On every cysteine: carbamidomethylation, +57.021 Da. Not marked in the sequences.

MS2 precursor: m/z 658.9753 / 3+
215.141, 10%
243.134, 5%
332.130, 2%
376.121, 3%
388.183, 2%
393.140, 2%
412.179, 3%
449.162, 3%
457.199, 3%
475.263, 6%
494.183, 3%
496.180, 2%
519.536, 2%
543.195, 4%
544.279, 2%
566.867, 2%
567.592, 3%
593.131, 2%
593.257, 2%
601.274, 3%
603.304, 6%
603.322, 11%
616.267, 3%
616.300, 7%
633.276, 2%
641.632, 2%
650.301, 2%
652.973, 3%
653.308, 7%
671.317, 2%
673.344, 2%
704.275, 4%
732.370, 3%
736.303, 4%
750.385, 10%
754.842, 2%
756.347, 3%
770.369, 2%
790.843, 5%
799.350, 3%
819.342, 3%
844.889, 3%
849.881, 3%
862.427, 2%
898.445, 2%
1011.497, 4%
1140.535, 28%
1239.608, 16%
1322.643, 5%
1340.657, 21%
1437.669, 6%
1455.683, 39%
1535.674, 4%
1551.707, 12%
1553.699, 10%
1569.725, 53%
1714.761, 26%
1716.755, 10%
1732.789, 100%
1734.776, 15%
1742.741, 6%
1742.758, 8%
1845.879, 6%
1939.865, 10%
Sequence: EIYNDTVENFFQGDRK
Match confidence: very strong
Molecular formula: C87H127N23O30
Monoisotopic mass: 1973.9119 Da
From protein: Phosphate transporter (Amuc_1634, B2UM10)
Location: 558-573
Species: Akkermansia muciniphila
Precursor neutral mass: 1973.904 Da
Order taken from the database: N9-F10, G13-K16
Peak labels:
475.263 → y4+
603.322 → y5+
750.385 → y6+
1011.497 → y8+
1140.535 → y9+
1239.608 → y10+
1340.657 → y11+
1455.683 → y12+
1569.725 → y13+
1732.789 → y14+
1845.879 → y15+
243.134 → b2+
732.370 → y6-H2O+
1322.643 → y11-H2O+
1437.669 → y12-H2O+
1551.707 → y13-H2O+
388.183 → b3-H2O+
215.141 → a2+
652.973 → precursor-H2O+++
393.140 → internal YND
494.183 → internal YNDT

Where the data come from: Taxonomy: Akkermansia muciniphila ATCC BAA-835. The sample: strain: ATCC BAA-835; treatment: monoculture; medium: BHI base medium; material: cell pellet; time: 24 h. The sample was digested using trypsin. Acquired on timsTOF Pro.